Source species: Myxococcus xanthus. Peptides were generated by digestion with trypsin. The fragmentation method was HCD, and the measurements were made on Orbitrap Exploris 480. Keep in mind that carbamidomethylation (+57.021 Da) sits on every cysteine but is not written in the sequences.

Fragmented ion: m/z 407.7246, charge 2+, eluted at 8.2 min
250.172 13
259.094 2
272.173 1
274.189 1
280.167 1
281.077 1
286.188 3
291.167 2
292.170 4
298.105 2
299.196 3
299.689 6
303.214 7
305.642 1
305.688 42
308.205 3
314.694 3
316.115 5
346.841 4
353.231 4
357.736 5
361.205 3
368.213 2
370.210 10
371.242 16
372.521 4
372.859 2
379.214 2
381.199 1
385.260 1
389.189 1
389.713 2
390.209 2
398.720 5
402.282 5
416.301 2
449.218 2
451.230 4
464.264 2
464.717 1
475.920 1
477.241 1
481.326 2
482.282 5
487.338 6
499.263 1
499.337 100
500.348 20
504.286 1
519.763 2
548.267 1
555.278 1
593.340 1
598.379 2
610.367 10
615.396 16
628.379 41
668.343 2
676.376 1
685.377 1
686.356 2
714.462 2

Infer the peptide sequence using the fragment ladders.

For the precursor at m/z 407.7246 in charge state 2+, the neutral mass is 813.435 Da.

For the y series, read from the C-terminus and start from water plus a proton (19.018):
y2 303.214: +284.196 = a gap that may be K + R (this step gives no order)
y3 402.282: +99.068 = V
y4 499.337: +97.055 = P
y5 628.379: +129.042 = E
Final y -> MH+: 186.06 = a gap that may be W, or A + D, or E + G (this step gives no order)

b ions: N-terminus first, starting mass one proton (1.007):
b 316.115: +315.108 = a gap that may be E + W (this step gives no order)
b 668.343: +352.228 = an open gap
The whole peptide (MH+ - H2O) lies 128.09 above the last b ion, matching K

The complement of y 303.214 lies 156.11 from b 668.343: R

Sequence with mass gaps: [gap 186.06]EPVRK.

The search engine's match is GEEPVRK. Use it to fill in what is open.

GE weighs 186.064, for the gap of 186.06.
Total: 813.434 Da calculated, 813.435 Da from the precursor.

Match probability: 0.99
What each peak is:
499.337  y4
305.688  y5-H2O^2
628.379  y5
250.172  y4^2
610.367  y5-H2O
370.210  y6-H2O^2
303.214  y2
316.115  b3
398.720  parent-H2O^2
402.282  y3
353.231  internal PVR
286.188  y2-NH3
314.694  y5^2
481.326  y4-H2O
298.105  b3-H2O
379.214  y6^2
668.343  b6
259.094  internal EE
385.260  y3-NH3